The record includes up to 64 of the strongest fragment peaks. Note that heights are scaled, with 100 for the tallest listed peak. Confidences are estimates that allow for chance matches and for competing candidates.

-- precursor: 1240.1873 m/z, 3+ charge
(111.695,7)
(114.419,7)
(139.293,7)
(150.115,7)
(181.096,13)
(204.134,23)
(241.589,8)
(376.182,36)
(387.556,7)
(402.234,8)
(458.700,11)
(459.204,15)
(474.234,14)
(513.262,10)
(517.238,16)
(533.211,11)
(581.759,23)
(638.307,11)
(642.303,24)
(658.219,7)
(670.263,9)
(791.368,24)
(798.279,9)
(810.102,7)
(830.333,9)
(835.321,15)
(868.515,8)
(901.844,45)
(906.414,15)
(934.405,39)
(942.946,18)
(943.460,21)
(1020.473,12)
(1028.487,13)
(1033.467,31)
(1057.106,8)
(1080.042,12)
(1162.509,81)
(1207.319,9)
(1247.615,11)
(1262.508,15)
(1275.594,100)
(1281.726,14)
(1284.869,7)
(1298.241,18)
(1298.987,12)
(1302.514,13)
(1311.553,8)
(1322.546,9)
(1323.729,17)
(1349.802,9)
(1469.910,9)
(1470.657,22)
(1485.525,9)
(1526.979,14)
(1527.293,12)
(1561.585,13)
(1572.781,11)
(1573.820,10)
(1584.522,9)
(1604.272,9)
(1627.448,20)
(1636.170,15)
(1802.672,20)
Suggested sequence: RC[Carbamidomethyl]SETGGSVVELPTVSQEPSGPSDSETDC[Carbamidomethyl]MYGN[Deamidated]GK (confidence 85%); or something unlisted (confidence 15%)
Chemical formula: C149H236N42O63S3 | Share of listed intensity explained: 49% | Backbone bonds with an ion: 11 of 34
Interpreted peaks:
(111.695,7) <unknown>
(114.419,7) <unknown>
(139.293,7) <unknown>
(150.115,7) <unknown>
(181.096,13) <unknown>
(204.134,23) <y2>
(241.589,8) <unknown>
(376.182,36) <y4>
(387.556,7) <unknown>
(402.234,8) <unknown>
(458.700,11) <b9-H2O 2+>
(459.204,15) <unknown>
(474.234,14) <unknown>
(513.262,10) <int. PTVSQ>
(517.238,16) <b10 2+>
(533.211,11) <b4>
(581.759,23) <b11 2+>
(638.307,11) <b12 2+>
(642.303,24) <int. PTVSQE>
(658.219,7) <unknown>
(670.263,9) <unknown>
(791.368,24) <unknown>
(798.279,9) <unknown>
(810.102,7) <unknown>
(830.333,9) <unknown>
(835.321,15) <b8>
(868.515,8) <unknown>
(901.844,45) <y17 2+>
(906.414,15) <unknown>
(934.405,39) <b9>
(942.946,18) <unknown>
(943.460,21) <unknown>
(1020.473,12) <unknown>
(1028.487,13) <unknown>
(1033.467,31) <b10>
(1057.106,8) <unknown>
(1080.042,12) <unknown>
(1162.509,81) <b11>
(1207.319,9) <unknown>
(1247.615,11) <unknown>
(1262.508,15) <unknown>
(1275.594,100) <b12>
(1281.726,14) <unknown>
(1284.869,7) <unknown>
(1298.241,18) <unknown>
(1298.987,12) <unknown>
(1302.514,13) <unknown>
(1311.553,8) <unknown>
(1322.546,9) <unknown>
(1323.729,17) <unknown>
(1349.802,9) <unknown>
(1469.910,9) <unknown>
(1470.657,22) <unknown>
(1485.525,9) <unknown>
(1526.979,14) <unknown>
(1527.293,12) <unknown>
(1561.585,13) <y14>
(1572.781,11) <b15>
(1573.820,10) <unknown>
(1584.522,9) <unknown>
(1604.272,9) <unknown>
(1627.448,20) <unknown>
(1636.170,15) <unknown>
(1802.672,20) <y17>

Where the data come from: The enzyme used for digestion was trypsin. Acquired on LTQ Orbitrap Velos.